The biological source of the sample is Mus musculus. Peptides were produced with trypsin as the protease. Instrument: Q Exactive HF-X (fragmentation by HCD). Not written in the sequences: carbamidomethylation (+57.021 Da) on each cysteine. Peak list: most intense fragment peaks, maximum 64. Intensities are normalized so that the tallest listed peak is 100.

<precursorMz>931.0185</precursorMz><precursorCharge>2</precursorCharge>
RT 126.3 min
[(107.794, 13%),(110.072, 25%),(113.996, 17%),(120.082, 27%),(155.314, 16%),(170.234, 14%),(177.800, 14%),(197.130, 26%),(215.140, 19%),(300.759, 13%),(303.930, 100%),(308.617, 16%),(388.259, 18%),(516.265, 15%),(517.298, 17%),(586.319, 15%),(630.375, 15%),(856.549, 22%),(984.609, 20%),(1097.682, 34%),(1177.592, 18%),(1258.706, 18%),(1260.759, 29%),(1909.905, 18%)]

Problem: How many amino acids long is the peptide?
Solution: Number of residues: 16.

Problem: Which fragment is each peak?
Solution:
y3	388.259
y4	517.298
y5	630.375
y7	856.549
y8	984.609
y9	1097.682
y10	1260.759
b2	215.140
b2-H2O	197.130

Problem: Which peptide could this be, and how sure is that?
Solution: LTEADAYLQILIEQLK
Probability correct: 99%
Next best: n/a

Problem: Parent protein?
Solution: Oxysterol-binding protein-related protein 9 (Osbpl9, A2A8Z1), residues 123 to 138.